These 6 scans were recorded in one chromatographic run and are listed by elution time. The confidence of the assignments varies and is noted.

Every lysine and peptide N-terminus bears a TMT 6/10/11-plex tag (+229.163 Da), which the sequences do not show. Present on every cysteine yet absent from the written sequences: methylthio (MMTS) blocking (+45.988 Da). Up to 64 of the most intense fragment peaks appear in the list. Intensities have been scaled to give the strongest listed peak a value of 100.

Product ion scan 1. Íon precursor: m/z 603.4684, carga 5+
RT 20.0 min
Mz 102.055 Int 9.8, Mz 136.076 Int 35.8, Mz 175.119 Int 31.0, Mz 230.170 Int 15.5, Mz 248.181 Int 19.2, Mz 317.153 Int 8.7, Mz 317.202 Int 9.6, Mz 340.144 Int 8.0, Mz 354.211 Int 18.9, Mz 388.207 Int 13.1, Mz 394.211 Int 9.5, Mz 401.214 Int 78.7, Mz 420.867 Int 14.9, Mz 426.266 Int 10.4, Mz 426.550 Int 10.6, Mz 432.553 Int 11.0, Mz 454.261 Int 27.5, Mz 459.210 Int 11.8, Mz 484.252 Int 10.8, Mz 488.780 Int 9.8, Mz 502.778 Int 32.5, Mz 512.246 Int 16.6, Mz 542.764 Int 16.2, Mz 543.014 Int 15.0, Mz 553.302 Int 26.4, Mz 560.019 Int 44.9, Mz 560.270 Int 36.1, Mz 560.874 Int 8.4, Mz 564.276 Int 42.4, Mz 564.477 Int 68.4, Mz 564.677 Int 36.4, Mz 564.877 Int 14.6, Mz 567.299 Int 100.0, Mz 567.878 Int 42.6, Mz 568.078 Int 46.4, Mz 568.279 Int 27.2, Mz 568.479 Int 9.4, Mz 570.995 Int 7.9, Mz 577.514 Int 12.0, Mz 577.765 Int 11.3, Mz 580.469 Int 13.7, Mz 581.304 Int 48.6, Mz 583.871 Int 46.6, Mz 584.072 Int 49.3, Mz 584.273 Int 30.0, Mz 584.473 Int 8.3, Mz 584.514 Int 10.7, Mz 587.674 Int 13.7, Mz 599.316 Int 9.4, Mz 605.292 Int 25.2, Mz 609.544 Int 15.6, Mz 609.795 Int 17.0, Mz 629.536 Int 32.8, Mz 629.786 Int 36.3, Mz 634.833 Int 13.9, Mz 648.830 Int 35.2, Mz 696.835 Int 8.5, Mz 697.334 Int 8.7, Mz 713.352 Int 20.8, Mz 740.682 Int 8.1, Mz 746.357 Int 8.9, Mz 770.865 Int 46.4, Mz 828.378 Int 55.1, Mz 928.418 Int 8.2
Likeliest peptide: SHPRPAEEYEDDAERRS[Phospho]PT[Phospho]PER 99%
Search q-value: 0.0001 | From protein: Titin (Ttn, A2ASS6) | Protein positions: 34081-34102
Peaks accounted for: 102.06 = imm(E), 136.08 = imm(Y), 175.12 = y1, 230.17 = cleaved tag, 317.20 = b1, 340.14 = y5^2+, 354.21 = b4^2+, 401.21 = y3, 426.27 = a2, 454.26 = b2, 484.25 = y4-98, 502.78 = b7^2+, 567.30 = b8^2+, 581.30 = y5-98, 583.87 = parent-98^5+, 584.07 = parent-98^5+ isotope, 584.27 = parent-98^5+ 2nd isotope, 584.47 = parent-98^5+ 3rd isotope, 648.83 = b9^2+, 713.35 = b10^2+, 770.87 = b11^2+, 828.38 = b12^2+, 928.42 = b14^2+

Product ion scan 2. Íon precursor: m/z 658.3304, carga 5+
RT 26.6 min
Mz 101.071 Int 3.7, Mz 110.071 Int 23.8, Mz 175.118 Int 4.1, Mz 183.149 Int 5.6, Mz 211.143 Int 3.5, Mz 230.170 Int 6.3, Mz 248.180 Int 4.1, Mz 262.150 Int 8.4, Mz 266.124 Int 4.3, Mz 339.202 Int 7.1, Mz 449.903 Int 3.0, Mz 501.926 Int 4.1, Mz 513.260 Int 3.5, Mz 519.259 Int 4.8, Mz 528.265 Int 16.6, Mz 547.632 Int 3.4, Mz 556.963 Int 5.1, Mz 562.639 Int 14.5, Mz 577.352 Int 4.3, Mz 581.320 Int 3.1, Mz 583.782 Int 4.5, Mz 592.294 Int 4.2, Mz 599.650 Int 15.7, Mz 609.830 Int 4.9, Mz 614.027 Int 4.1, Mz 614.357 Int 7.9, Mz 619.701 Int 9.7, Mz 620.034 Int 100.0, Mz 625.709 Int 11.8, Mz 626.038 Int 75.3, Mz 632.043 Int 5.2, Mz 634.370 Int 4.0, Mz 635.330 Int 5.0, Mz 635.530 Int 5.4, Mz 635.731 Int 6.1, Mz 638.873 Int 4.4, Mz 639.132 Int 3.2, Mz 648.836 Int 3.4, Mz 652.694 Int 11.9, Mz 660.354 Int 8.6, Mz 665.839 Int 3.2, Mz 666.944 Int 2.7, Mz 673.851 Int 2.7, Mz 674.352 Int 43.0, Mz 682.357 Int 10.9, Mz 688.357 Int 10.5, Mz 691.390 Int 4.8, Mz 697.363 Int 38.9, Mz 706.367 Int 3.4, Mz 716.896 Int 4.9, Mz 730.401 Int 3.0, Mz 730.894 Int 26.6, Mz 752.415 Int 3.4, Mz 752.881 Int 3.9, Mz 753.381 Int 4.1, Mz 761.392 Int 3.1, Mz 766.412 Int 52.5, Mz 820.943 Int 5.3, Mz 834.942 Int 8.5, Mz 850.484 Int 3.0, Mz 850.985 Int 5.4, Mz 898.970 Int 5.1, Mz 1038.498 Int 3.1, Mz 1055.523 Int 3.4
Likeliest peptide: QGHREPVQGEIAHQPLQPTGPSS[Phospho]RESR 35% / QGHREPVQGEIAHQPLQPTGPS[Phospho]SRESR 30% / QGHREPVQGEIAHQPLQPT[Phospho]GPSSRESR 15% / QGHREPVQGEIAHQPLQPTGPSSRES[Phospho]R 5%
Positional isomers that this scan does not fully resolve.
From protein: Histidine-rich calcium-binding protein (Hrc, Q9WVE4) | Protein positions: 495-521
Peaks accounted for, taking the likeliest candidate: 101.07 = imm(Q), 110.07 = imm(H), 175.12 = y1, 183.15 = int. PL-28, 211.14 = int. PL, 230.17 = cleaved tag, 262.15 = y2, 266.12 = int. HQ, 339.20 = int. QPL, 449.90 = b10^3+, 528.27 = y10-98^2+, 556.96 = b13^3+, 581.32 = b8^2+, 592.29 = y11-98^2+, 599.65 = b14^3+, 609.83 = b9^2+, 648.84 = y12-98^2+, 665.84 = b10-17^2+, 674.35 = b10^2+, 691.39 = b4-17, 697.36 = y13-98^2+, 730.89 = b11^2+, 761.39 = y14-98^2+, 766.41 = b12^2+, 834.94 = b13^2+, 898.97 = b14^2+, 1055.52 = y10-98

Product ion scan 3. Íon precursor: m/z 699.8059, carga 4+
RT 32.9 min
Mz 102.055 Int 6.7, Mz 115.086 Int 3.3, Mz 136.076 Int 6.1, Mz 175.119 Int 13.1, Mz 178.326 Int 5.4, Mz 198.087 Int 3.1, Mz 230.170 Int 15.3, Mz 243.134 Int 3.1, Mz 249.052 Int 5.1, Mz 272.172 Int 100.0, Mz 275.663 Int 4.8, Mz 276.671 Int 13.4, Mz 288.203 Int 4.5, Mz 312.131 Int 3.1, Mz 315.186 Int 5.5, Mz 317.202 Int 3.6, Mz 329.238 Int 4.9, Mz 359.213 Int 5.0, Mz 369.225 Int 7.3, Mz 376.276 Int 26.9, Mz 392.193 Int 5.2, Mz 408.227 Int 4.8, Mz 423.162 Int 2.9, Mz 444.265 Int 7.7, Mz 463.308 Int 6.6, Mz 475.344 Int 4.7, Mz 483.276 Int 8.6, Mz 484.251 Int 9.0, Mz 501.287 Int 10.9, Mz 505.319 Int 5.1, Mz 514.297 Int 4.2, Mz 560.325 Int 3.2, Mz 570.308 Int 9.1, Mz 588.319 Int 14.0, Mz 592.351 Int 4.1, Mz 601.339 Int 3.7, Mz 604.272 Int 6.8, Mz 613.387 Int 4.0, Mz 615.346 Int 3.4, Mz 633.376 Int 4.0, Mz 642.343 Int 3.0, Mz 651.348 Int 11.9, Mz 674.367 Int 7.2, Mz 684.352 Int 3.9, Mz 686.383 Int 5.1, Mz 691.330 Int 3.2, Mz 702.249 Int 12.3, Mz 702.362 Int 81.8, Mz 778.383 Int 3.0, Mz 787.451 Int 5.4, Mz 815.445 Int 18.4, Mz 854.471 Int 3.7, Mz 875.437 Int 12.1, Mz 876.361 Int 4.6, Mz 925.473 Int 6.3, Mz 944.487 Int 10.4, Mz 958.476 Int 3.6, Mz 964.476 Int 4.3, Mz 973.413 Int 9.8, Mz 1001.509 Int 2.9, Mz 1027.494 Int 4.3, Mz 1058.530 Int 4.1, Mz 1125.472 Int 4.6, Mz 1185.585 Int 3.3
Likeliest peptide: VDGSNLEGGS[Phospho]QQGPSTPPNT[Phospho]PDPR 55% / VDGSNLEGGSQQGPST[Phospho]PPNT[Phospho]PDPR 30% / VDGSNLEGGSQQGPS[Phospho]TPPNT[Phospho]PDPR 10%
Positional isomers that this scan does not fully resolve.
From protein: Myozenin-2 (Myoz2, Q9JJW5) | Protein positions: 92-115
Peaks accounted for, taking the likeliest candidate: 102.06 = imm(E), 175.12 = y1, 230.17 = cleaved tag, 243.13 = int. LE, 272.17 = y2, 329.24 = b1, 444.27 = b2, 483.28 = b3-18, 484.25 = y4, 501.29 = b3, 560.33 = a4, 570.31 = b4-18, 588.32 = b4, 674.37 = a5, 684.35 = b5-18, 702.25 = int. PPNT[Phospho]PD, 702.36 = b5, 778.38 = y7-98, 787.45 = a6, 815.45 = b6, 875.44 = y8-98, 876.36 = y7, 944.49 = b7, 973.41 = y8, 1001.51 = b8, 1058.53 = b9

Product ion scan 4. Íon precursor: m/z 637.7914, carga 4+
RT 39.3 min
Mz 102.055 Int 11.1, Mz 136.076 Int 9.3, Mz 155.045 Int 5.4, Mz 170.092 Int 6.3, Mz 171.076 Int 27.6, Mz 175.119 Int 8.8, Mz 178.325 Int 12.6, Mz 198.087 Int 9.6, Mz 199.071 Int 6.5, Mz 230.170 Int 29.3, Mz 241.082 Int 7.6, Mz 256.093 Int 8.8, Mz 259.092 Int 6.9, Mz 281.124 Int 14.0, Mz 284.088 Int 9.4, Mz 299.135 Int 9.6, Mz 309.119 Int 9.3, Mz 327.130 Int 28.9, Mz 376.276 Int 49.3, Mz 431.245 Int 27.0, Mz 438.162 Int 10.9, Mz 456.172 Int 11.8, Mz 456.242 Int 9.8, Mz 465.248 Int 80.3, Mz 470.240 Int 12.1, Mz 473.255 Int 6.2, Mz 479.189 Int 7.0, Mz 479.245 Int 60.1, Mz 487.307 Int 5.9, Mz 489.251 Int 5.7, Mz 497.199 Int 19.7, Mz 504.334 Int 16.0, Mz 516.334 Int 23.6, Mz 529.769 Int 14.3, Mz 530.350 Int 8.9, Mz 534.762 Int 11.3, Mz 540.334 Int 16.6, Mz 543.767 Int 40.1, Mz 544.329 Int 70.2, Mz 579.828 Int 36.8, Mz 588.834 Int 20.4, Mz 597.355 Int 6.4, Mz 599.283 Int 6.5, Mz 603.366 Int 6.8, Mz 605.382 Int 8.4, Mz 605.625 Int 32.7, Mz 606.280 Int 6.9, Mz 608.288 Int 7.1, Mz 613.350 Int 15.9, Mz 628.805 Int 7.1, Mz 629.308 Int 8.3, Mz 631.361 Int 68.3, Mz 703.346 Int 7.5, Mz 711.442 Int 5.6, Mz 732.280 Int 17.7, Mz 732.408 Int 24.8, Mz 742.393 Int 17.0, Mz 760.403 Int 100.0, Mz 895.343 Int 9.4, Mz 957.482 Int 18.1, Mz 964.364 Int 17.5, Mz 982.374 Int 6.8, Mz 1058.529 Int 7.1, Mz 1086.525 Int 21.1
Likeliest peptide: DSGY[Phospho]YSLTAENSSGSDTQK 90%
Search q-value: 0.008 | From protein: Titin (Ttn, A2ASS6) | Protein positions: 20754-20772
Peaks accounted for: 102.06 = imm(E), 136.08 = imm(Y), 230.17 = cleaved tag, 376.28 = y1, 487.31 = y2-17, 489.25 = b3, 504.33 = y2, 605.38 = y3, 732.28 = b4, 895.34 = b5, 964.36 = b6-18, 982.37 = b6

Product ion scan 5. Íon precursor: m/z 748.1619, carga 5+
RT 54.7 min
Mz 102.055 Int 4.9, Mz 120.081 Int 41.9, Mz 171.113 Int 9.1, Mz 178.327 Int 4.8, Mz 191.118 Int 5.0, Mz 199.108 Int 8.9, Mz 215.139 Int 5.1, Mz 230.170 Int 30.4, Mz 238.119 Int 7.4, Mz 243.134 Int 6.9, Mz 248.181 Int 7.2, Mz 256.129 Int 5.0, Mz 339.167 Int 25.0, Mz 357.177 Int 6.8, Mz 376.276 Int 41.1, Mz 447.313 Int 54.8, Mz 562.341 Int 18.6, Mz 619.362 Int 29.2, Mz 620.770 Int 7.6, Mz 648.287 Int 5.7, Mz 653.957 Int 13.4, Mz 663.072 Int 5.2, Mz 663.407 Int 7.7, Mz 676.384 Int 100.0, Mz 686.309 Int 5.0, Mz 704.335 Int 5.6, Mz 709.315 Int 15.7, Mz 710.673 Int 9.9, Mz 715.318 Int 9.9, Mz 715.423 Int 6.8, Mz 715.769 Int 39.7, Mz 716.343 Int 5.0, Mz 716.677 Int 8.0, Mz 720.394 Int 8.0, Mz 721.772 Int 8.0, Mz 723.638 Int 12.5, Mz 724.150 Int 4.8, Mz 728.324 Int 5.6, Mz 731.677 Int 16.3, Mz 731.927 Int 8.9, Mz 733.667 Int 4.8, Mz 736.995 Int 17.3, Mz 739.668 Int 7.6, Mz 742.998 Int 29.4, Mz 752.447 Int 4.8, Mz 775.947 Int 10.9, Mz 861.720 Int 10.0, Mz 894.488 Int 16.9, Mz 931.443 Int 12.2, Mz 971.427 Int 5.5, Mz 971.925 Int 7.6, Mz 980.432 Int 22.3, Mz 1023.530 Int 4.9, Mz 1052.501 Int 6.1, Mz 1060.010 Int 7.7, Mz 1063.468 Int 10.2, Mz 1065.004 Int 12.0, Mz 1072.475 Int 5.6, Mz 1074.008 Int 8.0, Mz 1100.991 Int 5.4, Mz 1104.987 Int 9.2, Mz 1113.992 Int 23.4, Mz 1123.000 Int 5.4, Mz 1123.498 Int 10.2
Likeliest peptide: HRSNSFS[Phospho]DEREFSAPSTPTGTLEFAGGDAK 40% / HRSNS[Phospho]FSDEREFSAPSTPTGTLEFAGGDAK 30% / HRS[Phospho]NSFSDEREFSAPSTPTGTLEFAGGDAK 15%
Positional isomers that this scan does not fully resolve.
From protein: AHNAK nucleoprotein (Ahnak, E9Q616) | Protein positions: 5551-5580
Peaks accounted for, taking the likeliest candidate: 102.06 = imm(E), 120.08 = imm(F), 171.11 = int. TP-28, 199.11 = int. TP, 215.14 = int. TL, 230.17 = cleaved tag, 238.12 = int. SAP-18, 243.13 = int. LE, 256.13 = int. SAP, 357.18 = int. APST, 376.28 = y1, 447.31 = y2, 562.34 = y3, 619.36 = y4, 620.77 = b8^2+, 653.96 = b14^3+, 676.38 = y5, 686.31 = b15^3+, 715.32 = b16^3+, 894.49 = y7, 931.44 = b14-98^2+, 971.43 = b14-18^2+, 971.93 = b14-17^2+, 980.43 = b14^2+, 1023.53 = y8, 1063.47 = b16-18^2+, 1072.48 = b16^2+, 1074.01 = b17-98^2+, 1113.99 = b17-18^2+, 1123.00 = b17^2+, 1123.50 = b17^2+ isotope

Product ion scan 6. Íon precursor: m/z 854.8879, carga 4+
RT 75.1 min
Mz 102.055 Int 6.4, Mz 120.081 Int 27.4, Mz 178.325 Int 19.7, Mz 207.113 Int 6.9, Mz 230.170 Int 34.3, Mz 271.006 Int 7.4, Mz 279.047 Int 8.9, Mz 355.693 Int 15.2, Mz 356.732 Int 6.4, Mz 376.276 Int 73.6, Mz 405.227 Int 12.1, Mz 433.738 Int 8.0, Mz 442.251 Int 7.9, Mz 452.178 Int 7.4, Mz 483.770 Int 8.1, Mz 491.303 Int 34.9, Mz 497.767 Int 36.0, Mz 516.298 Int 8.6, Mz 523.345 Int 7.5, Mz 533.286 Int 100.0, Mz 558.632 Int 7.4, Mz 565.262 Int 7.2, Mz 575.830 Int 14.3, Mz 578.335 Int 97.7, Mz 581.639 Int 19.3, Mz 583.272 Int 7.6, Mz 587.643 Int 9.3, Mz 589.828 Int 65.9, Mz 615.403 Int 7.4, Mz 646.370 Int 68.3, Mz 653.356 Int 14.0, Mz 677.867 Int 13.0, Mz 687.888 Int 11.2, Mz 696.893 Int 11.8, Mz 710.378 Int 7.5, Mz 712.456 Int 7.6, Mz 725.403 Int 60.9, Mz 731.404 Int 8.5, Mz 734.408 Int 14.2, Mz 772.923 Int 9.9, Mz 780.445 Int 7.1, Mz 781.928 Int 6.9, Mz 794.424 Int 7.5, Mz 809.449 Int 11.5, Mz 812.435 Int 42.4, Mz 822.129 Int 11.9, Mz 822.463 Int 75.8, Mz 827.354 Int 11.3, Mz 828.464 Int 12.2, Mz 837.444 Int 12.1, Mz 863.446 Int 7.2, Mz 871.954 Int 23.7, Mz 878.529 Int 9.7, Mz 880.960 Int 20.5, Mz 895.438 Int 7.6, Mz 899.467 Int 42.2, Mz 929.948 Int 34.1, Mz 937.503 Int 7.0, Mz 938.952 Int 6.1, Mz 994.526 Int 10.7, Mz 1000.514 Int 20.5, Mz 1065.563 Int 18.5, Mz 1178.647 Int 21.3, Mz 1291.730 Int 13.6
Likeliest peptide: ATNHGVGQAILTS[Phospho]TESLCCETSSFSDK 60% / ATNHGVGQAILT[Phospho]STESLCCETSSFSDK 30% / ATNHGVGQAILTST[Phospho]ESLCCETSSFSDK 5%
Positional isomers that this scan does not fully resolve.
From protein: Perilipin-4 (Plin4, O88492) | Protein positions: 1114-1140
Peaks accounted for, taking the likeliest candidate: 102.06 = imm(E), 120.08 = imm(F), 230.17 = cleaved tag, 279.05 = int. CE, 355.69 = b5^2+, 376.28 = y1, 405.23 = b6^2+, 433.74 = b7^2+, 491.30 = y2, 497.77 = b8^2+, 516.30 = b3, 533.29 = b9^2+, 578.34 = y3, 589.83 = b10^2+, 646.37 = b11^2+, 653.36 = b4, 687.89 = b12-18^2+, 696.89 = b12^2+, 710.38 = b5, 725.40 = y4, 731.40 = b13-98^2+, 781.93 = b14-98^2+, 794.42 = y5-18, 809.45 = b6, 812.44 = y5, 895.44 = b15^2+, 899.47 = y6, 929.95 = b16-18^2+, 938.95 = b16^2+, 994.53 = b8, 1000.51 = y7, 1065.56 = b9, 1178.65 = b10, 1291.73 = b11

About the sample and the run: The sample derives from Mus musculus. Sample details: strain: C57BL/6J; material: quadriceps muscle; extract: TiO2 phosphopeptide enrichment (acetyl-lysine flow-through); sex: male; mixed groups: young, aged, aged + Corylin, pooled reference. Digestion enzyme: trypsin. MS instrument: Orbitrap Fusion Lumos.